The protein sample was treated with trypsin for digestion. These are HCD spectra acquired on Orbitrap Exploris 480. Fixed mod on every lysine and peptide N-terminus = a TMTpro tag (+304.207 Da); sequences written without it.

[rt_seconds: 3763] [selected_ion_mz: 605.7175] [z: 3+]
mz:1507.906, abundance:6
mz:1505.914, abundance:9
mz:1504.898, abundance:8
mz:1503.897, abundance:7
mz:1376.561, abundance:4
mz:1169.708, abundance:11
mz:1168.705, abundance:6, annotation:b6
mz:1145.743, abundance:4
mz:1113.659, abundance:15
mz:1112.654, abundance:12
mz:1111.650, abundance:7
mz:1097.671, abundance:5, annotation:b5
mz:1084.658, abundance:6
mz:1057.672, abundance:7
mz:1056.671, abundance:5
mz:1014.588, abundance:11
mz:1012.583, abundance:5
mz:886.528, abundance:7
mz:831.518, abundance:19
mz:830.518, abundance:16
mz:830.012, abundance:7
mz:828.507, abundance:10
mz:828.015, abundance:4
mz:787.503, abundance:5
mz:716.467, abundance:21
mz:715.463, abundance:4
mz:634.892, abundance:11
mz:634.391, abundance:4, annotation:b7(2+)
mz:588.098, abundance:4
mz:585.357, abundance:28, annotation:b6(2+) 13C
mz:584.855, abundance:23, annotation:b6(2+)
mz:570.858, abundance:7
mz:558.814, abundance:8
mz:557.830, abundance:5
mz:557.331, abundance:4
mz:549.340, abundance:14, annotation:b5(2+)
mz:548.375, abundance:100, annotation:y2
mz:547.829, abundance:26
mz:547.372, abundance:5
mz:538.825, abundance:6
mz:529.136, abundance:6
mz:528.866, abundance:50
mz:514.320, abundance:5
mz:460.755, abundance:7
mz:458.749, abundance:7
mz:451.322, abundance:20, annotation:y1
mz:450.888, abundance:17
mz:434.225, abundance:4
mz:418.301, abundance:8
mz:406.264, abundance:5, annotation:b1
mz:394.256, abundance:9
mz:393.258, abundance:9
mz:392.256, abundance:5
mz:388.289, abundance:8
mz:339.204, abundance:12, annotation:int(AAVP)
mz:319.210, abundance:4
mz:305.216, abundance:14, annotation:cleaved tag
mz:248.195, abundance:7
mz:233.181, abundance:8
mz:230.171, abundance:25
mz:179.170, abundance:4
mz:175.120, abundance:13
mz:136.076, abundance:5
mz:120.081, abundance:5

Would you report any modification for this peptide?
Nope.

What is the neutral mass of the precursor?
M = (m/z − 1.00728) × 3 = 1814.131 Da.

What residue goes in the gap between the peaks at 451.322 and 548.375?
The spacing of 97.053 matches proline (P), whose residue mass is 97.053.

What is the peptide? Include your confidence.
TKGMAAVPK, probable, 95%

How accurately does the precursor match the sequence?
Error in ppm: +2.0 (calculated m/z 605.7163).

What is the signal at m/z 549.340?
That's b5(2+) at m/z 549.340, in other words the first 5 residues (TKGMA), charge 2+.

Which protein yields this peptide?
Glutamate decarboxylase 1 (Gad1, P48318), residues 272 to 280.

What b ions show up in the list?
b1, b5, b6 and b7.